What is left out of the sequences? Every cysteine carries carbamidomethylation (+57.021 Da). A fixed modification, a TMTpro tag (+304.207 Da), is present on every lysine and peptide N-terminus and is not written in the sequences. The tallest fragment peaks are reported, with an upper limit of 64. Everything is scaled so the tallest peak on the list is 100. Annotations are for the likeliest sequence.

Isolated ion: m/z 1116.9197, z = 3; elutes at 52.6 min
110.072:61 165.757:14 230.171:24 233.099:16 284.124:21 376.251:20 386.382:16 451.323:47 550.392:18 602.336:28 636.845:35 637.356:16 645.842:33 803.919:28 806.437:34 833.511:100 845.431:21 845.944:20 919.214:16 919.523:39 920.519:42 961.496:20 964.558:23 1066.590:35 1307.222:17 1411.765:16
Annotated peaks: 833.511 (y5) | 110.072 (immonium H) | 451.323 (y1) | 920.519 (b6+i) | 919.523 (b6) | 1066.590 (b7) | 636.845 (b9-H2O(2+)) | 806.437 (b5) | 645.842 (b9(2+)) | 964.558 (y6) | 845.431 (b13-NH3(2+)) | 284.124 (int PGE) | 376.251 (b1) | 550.392 (y2) | 1411.765 (y10-NH3) | 233.099 (int TM)
Suggested sequence: ASQSQLFHSVTDTVDYSLTMPGEVK [0.90]
PTMs: only the fixed ones; Elemental formula: C135[13C]14H236N32[15N]4O48S; Precursor mass error: +5.0 ppm; Precursor neutral mass: 3347.737 Da; Stretches of unproven order: S2-Q5, H8-S9, V10-T19, P21-E23

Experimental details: The sample under study is from Mus musculus. Conditions of this sample: material: medial prefrontal cortex. Protease for the digest: trypsin. Mass spectrometer used: Orbitrap Fusion Lumos.